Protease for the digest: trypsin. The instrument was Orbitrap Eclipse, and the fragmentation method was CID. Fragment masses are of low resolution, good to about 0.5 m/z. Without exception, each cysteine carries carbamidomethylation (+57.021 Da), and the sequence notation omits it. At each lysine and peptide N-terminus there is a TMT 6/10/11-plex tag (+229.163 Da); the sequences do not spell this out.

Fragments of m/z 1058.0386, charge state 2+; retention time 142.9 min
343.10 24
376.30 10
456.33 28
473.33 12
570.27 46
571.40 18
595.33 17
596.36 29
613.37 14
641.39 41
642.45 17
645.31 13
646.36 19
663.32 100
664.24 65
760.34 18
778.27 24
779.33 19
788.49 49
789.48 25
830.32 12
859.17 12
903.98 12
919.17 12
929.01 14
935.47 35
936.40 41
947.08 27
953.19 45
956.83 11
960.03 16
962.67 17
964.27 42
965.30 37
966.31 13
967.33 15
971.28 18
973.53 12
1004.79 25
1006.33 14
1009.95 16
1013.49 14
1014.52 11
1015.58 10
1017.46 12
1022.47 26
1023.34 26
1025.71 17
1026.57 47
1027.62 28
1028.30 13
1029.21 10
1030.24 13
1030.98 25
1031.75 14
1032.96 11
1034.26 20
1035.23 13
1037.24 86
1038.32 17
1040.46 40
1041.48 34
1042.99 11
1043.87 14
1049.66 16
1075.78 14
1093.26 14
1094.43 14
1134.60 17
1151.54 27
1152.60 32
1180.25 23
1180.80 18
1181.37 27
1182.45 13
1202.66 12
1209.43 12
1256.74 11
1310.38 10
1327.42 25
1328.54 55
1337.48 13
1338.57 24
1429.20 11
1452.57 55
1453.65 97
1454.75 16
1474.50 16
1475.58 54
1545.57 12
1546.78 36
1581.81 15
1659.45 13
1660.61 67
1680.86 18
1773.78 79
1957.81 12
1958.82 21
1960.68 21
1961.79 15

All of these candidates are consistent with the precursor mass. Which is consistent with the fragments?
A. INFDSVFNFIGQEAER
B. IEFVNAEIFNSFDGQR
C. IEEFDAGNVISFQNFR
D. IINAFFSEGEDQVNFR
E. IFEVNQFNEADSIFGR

Candidate D. Ion matches (b and y): 2 for A, 4 for B, 2 for C, 21 for D and 2 for E.

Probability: 0.99
Ions assigned: 663.32 y5, 778.27 y6 +D, 964.27 y8 +GE, 1327.42 y11 +FSE, 1474.50 y12 +F, 1545.57 y13 +A, 830.32 y14^2 +N, 343.10 b1 +I, 456.33 b2 +I, 570.27 b3 +N, 641.39 b4 +A, 788.49 b5 +F, 935.47 b6 +F, 1022.47 b7 +S, 1151.54 b8 +E, 1452.57 b11 +GED, 645.31 y5-H2O, 1134.60 b8-NH3, 613.37 a4, 760.34 y6-H2O or a5, 571.40 b3 M+1, 642.45 b4 M+1, 789.48 b5 M+1